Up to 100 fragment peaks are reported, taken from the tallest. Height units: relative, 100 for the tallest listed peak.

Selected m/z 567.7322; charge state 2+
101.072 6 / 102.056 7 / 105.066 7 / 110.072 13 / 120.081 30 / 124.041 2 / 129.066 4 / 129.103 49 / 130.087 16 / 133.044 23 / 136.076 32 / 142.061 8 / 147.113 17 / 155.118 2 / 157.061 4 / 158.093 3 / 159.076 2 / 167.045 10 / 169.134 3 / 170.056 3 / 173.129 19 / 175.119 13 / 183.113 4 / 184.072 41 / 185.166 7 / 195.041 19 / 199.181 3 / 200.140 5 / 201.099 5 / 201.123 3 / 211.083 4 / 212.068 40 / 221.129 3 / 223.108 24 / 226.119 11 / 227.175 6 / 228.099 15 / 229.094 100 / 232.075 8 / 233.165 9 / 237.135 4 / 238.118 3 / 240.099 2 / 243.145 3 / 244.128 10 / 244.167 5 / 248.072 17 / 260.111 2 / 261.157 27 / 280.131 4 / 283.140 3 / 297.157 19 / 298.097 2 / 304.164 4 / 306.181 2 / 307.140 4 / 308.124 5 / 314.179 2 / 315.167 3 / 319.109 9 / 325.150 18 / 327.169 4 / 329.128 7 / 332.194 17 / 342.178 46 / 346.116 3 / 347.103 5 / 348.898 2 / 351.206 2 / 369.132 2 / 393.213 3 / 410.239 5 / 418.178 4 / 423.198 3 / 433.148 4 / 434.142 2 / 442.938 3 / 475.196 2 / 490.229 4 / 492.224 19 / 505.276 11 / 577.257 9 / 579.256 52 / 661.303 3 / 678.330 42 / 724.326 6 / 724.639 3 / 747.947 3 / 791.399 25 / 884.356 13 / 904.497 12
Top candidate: SYC(cam)FSGEER
How sure: highly likely
PTMs: carbamidomethylation on C3
Calculated monoisotopic mass: 1133.4448 Da
Explained intensity: 17%
Source protein: Phosphopantetheine adenylyltransferase (coaD, A0AA87TFB6)
Protein positions: 42-50
Observed mass: 1133.450 Da
Stretches of unproven order: S1-Y2, G6-E7
Annotation: {"102.06": "immonium E", "120.08": "immonium F", "133.04": "immonium C(cam)", "136.08": "immonium Y", "158.09": "y1-NH3", "175.12": "y1", "223.11": "a2", "280.13": "y5-H2O^2", "304.16": "y2", "490.23": "y4", "577.26": "y5", "724.33": "y6", "884.36": "y7"}
Probably mixed in: NNLLVSC(cam)ANK/2 at m/z 566.80, with y1 147.11, b2 229.09, y2 261.16, y3 332.19, b3 342.18, y4 492.22, y5 579.26, y8 904.50

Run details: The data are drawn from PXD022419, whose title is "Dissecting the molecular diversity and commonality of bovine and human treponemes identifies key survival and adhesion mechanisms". The sample: organism: Treponema sp. T19; material: cell pellet. The digesting enzyme was trypsin. The mass spectrometer used for acquisition was Q Exactive.